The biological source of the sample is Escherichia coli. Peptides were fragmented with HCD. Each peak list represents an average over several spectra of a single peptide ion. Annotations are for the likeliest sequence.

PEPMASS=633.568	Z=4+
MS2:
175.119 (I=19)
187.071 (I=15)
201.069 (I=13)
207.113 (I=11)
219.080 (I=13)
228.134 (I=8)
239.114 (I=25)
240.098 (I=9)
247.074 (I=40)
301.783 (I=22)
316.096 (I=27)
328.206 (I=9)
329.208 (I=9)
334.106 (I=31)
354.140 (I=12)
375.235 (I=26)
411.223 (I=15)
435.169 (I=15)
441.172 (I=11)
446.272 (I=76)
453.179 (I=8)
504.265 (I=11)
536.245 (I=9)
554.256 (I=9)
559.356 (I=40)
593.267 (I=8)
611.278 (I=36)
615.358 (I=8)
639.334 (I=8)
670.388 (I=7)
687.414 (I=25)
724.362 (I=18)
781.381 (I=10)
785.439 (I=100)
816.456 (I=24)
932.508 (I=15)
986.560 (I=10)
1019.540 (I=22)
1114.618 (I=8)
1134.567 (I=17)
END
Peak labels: y1 +R 175.119, y3 +SL 375.235, y4 +A 446.272, y5 +L 559.356, y6 +Q 687.414, y7 +E 816.456, y9 +AV 986.560, y10 +Q 1114.618, b2 +TH 239.114, b3 +D 354.140, b4 +S 441.172, b5 +I 554.256, b6 +G 611.278, b7 +L 724.362, b8 +G 781.381, y6-NH3 670.388, b5-H2O 536.245, b6-H2O 593.267, internal-GE 187.071, internal-GLG 228.134
Peptide call: THDSIGLGEDGPTHQAVEQLASLR - 0.99
Mods: none; Calculated monoisotopic mass: 2530.2412 Da; Source protein: Transketolase 2 (tktB, P33570); Protein positions: 459-482; Species: Escherichia coli